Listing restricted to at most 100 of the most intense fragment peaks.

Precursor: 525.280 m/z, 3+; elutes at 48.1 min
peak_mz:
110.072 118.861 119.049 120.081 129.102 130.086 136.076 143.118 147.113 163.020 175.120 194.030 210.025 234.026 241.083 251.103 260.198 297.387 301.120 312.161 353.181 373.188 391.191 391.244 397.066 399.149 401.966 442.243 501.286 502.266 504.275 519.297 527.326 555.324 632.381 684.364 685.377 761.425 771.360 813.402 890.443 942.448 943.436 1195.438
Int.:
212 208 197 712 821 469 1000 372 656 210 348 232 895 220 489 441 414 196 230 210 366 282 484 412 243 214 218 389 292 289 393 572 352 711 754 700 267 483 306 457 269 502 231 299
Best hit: GLRDLEEEIQMLK [very strong]
Mods: none
Explained intensity: 48%
Bonds covered: 9 of 12
From protein: ELKS/Rab6-interacting/CAST family member 1 (ERC1, Q8IUD2)
Species: Homo sapiens
Precursor neutral mass: 1572.818 Da
Identified fragments:
147.113 → y1
260.198 → y2
391.244 → y3
519.297 → y4
632.381 → y5
761.425 → y6
442.243 → b4
555.324 → b5
684.364 → b6
813.402 → b7
942.448 → b8
129.102 → y1-18
130.086 → y1-17
501.286 → y4-18
502.266 → y4-17
143.118 → a2
373.188 → int IQM

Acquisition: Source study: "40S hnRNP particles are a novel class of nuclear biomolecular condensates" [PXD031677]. The biological material was derived from Homo sapiens. The sample was digested using trypsin.